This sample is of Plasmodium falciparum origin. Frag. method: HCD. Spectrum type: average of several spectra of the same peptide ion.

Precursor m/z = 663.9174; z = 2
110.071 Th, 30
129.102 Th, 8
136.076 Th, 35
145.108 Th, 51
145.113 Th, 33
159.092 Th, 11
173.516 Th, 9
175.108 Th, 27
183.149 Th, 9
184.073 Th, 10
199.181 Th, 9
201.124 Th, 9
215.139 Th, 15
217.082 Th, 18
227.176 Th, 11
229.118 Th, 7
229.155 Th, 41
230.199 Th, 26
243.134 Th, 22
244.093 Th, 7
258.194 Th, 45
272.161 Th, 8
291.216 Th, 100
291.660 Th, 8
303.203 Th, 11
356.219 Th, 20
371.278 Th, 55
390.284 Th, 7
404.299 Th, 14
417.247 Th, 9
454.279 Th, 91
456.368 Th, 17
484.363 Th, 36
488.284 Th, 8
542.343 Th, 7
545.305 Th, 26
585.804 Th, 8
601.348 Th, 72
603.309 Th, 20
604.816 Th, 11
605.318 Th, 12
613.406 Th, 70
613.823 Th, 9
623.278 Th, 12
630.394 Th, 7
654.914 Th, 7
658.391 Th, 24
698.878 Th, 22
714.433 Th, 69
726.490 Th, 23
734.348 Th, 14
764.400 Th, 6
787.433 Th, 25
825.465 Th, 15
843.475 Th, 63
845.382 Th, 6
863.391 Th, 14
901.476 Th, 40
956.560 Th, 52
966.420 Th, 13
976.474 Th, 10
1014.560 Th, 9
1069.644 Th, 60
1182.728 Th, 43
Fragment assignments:
- 291.216: y1
- 454.279: y2
- 601.348: y3
- 714.433: y4
- 843.475: y5
- 956.560: y6
- 1069.644: y7
- 258.194: b1
- 371.278: b2
- 484.363: b3
- 613.406: b4
- 726.490: b5
- 825.465: y5-H2O
- 230.199: a1
- 456.368: a3
- 654.914: precursor-H2O++
- 199.181: int(LL-CO)
- 215.139: int(LE-CO)
- 227.176: int(LL)
- 243.134: int(LE)
- 356.219: int(LLE)
- 136.076: Imm-Y
- 145.108: whole tag
Assignment: [+144.1021]-ILLELFYK[+144.1021] - confident, 99%
Backbone bonds with an ion: 7 of 7 | Protein: tRNA (guanine(37)-N(1))-methyltransferase (PFI0700c, C0H537) | Protein positions: 185-192 | Order taken from the database: none